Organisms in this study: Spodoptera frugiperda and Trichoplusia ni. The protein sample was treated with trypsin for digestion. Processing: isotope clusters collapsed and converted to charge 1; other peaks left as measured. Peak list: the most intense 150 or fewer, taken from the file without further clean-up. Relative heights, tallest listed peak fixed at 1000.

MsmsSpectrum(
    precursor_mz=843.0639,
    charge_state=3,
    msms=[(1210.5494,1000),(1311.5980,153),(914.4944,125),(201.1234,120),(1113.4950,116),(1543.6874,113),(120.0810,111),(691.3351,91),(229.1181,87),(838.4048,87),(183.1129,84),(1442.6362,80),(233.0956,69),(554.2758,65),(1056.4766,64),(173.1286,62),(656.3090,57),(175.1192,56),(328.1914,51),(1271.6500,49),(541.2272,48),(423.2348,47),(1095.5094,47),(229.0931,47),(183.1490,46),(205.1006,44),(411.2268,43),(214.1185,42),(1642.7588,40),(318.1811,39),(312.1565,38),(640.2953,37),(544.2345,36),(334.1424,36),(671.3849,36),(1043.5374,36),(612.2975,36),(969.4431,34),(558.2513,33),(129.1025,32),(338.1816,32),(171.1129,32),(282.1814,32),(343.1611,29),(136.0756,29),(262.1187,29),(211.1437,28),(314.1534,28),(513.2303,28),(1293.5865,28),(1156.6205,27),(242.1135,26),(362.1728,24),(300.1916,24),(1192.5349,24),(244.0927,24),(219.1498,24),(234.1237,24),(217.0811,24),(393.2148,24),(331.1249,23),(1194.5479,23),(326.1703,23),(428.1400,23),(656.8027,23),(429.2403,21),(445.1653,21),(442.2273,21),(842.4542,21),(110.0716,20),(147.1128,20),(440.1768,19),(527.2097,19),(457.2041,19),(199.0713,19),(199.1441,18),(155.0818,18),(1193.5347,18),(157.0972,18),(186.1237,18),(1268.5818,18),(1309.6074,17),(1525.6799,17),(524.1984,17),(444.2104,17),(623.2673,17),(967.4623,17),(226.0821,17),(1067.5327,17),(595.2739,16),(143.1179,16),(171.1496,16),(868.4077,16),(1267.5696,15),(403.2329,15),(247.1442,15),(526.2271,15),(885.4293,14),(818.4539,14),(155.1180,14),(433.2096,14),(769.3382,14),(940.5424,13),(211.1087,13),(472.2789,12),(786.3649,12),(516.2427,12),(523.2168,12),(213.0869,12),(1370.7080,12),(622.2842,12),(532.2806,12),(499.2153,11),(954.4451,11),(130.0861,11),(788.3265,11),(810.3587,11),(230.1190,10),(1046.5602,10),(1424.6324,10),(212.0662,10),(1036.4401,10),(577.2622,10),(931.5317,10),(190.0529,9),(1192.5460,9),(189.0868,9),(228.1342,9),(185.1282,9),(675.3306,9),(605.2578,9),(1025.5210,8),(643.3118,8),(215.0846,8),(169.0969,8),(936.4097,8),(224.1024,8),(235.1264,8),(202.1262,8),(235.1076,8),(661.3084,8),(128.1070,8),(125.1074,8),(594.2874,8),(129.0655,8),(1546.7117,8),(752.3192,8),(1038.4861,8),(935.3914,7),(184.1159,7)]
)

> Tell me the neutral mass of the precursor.
2526.170 Da [(m/z − 1.00728) × 3].

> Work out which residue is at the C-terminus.
Arginine, written R.

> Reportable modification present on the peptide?
No.

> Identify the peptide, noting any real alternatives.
{"LSENNVEVVTMTPGSMFHMFTR": 0.99}

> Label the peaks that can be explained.
| m/z | ion |
|---|---|
| 175.1192 | y(1) |
| 423.2348 | y(3) |
| 554.2758 | y(4) |
| 691.3351 | y(5) |
| 838.4048 | y(6) |
| 969.4431 | y(7) |
| 1056.4766 | y(8) |
| 1113.4950 | y(9) |
| 1210.5494 | y(10) |
| 1311.5980 | y(11) |
| 656.3090 | y(11)++ |
| 1442.6362 | y(12) |
| 1543.6874 | y(13) |
| 1642.7588 | y(14) |
| 201.1234 | b(2) |
| 444.2104 | b(4) |
| 558.2513 | b(5) |
| 786.3649 | b(7) |
| 885.4293 | b(8) |
| 1192.5349 | y(10)-H2O |
| 1293.5865 | y(11)-H2O |
| 1424.6324 | y(12)-H2O |
| 1525.6799 | y(13)-H2O |
| 183.1129 | b(2)-H2O |
| 312.1565 | b(3)-H2O |
| 541.2272 | b(5)-NH3 |
| 640.2953 | b(6)-NH3 |
| 769.3382 | b(7)-NH3 |
| 868.4077 | b(8)-NH3 |
| 1067.5327 | b(10)-H2O |
| 173.1286 | a(2) |
| 155.0818 | int(PG) |
| 171.1496 | int(VV-CO) |
| 186.1237 | int(NV-CO) |
| 189.0868 | int(SE-CO) |
| 199.0713 | int(SE-H2O) |
| 199.1441 | int(VV) |
| 205.1006 | int(TM-CO) |
| 211.1087 | int(VE-H2O) |
| 214.1185 | int(NV) |
| 215.0846 | int(TM-H2O) |
| 217.0811 | int(SE) |
| 224.1024 | int(PGS-H2O) |
| 226.0821 | int(EN-H2O) |
| 229.0931 | int(NN) |
| 229.1181 | int(VE) |
| 233.0956 | int(TM) |
| 242.1135 | int(PGS) |
| 244.0927 | int(EN) |
| 282.1814 | int(VVT-H2O) |
| 300.1916 | int(VVT) |
| 331.1249 | int(SEN) |
| 334.1424 | int(TMT) |
| 343.1611 | int(NVE) |
| 433.2096 | int(VTMT) |
| 442.2273 | int(NVEV) |
| 445.1653 | int(SENN) |
| 457.2041 | int(ENNV) |
| 110.0716 | immonium H |
| 120.0810 | immonium F |
| 184.1159 | b(2)-H2O 13C |
| 202.1262 | b(2) 13C |
| 230.1190 | int(VE) 13C |
| 1193.5347 | y(10)-H2O 13C |
| 1194.5479 | y(10)-H2O 13C2 |

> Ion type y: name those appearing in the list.
y1, y3, y4, y5, y6, y7, y8, y9, y10, y11, y12, y13 and y14.